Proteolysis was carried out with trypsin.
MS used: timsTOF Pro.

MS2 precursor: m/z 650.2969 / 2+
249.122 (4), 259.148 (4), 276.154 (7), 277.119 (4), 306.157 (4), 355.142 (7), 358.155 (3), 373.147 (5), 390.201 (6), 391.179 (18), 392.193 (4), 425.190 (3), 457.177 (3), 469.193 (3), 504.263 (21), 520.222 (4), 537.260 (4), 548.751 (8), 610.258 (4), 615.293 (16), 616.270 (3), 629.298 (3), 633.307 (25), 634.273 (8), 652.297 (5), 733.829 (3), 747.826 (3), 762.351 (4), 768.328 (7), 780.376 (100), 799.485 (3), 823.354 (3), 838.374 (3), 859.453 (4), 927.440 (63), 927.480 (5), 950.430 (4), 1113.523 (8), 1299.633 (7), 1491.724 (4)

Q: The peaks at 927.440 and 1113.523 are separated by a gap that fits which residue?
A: Between the peaks lies a gap of 186.083, matching tryptophan (W), for which the residue mass is 186.079.

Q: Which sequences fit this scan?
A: GEWFFELDEK (confidence 99%)

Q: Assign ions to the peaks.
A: 276.154 [y2], 391.179 [y3], 504.263 [y4], 633.307 [y5], 780.376 [y6], 927.440 [y7], 1113.523 [y8], 373.147 [b3], 520.222 [b4], 615.293 [y5-H2O], 616.270 [y5-NH3], 548.751 [y8-NH3++], 355.142 [b3-H2O], 249.122 [internal FE-CO], 277.119 [internal FE], 390.201 [internal FEL]

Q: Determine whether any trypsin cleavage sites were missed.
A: It has none.

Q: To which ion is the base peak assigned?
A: That's y6 at m/z 780.376, in other words the last 6 residues (FELDEK), charge 1+.